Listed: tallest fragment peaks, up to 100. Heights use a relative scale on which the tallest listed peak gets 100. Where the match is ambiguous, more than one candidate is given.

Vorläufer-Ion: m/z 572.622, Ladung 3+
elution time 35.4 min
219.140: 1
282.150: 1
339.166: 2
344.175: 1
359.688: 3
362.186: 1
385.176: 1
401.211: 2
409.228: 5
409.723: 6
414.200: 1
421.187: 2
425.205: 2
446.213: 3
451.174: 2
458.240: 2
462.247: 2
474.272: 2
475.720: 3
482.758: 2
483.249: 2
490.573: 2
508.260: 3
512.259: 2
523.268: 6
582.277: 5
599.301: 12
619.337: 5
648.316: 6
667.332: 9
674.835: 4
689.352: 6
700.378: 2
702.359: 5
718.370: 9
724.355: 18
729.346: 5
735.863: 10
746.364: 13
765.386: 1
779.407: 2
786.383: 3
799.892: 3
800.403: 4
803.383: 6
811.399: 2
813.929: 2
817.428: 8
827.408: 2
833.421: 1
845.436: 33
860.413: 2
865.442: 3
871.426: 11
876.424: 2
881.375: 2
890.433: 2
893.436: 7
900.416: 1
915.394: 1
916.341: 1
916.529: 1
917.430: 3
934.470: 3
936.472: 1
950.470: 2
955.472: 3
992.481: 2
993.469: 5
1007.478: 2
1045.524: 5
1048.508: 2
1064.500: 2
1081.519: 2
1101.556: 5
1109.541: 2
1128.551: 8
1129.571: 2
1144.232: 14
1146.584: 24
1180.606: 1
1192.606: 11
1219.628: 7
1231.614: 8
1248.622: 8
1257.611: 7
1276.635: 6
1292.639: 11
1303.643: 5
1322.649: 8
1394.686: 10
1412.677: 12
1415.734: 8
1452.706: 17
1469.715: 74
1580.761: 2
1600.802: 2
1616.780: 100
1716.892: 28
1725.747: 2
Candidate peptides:
- VFGFRTHFGGGKTTGF - 99%
PTMs: none; Molecular formula: C81H114N22O20; Monoisotopic mass: 1714.8580 Da; Intensity explained: 48%; Backbone bonds with an ion: 9 of 15; Source protein: Small ribosomal subunit protein eS24 (RPS24, P62847); Residues: 57-72; Neutral mass: 1714.844 Da
Explained peaks: 1616.780 y15, 1469.715 y14, 845.436 b7, 724.355 y8, 1452.706 y14-NH3, 1412.677 y13, 871.426 y9, 1394.686 y13-H2O, 667.332 y7, 1248.622 y12-NH3, 817.428 a7, 582.277 b11++, 800.403 y15-NH3++, 508.260 int FGFR, 799.892 y15-H2O++, 490.573 y14+++, 425.205 y4, 462.247 int GFRT, 827.408 b7-H2O, 1109.541 y11, 992.481 b8, 219.140 a2

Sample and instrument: The origin of the sample is Homo sapiens. Conditions of this sample: material: pleural effusion cells; clinical group: epithelioid malignant pleural mesothelioma; extract: HLA class I peptides (W6/32 immunoprecipitation). The samples were not digested with a protease. MS/MS acquired on Bruker Daltonics timsTOF series.